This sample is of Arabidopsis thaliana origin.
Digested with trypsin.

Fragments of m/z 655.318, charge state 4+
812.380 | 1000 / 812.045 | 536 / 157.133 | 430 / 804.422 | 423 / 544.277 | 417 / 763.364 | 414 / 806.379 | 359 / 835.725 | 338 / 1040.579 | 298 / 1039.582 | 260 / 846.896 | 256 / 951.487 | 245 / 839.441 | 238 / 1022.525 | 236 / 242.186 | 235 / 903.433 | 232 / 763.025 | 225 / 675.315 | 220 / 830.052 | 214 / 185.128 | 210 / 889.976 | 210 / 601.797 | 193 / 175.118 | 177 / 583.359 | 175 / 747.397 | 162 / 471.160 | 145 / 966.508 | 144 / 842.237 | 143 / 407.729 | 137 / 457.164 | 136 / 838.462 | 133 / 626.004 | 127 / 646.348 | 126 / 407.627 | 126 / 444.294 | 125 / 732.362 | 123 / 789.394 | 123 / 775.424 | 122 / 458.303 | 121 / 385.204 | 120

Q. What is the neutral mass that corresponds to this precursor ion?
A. That works out to 2617.243 Da: (m/z − 1.00728) × 4.

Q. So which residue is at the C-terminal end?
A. Arginine, written R.

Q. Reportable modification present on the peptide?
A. Modifications to report: none.

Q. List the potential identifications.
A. LAFTENHLDDIFDSADRPLEGSR (very high)

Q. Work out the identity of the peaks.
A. 812.38 is y21+++ iso1, 812.05 is y21+++, 157.13 is a2, 544.28 is y10++, 763.36 is y20+++ iso1, 835.73 is y22+++, 846.90 is y15++, 903.43 is y16++, 763.03 is y20+++, 185.13 is b2, 601.80 is y11++, 175.12 is y1, 407.73 is y7++

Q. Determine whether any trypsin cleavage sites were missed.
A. No site was missed.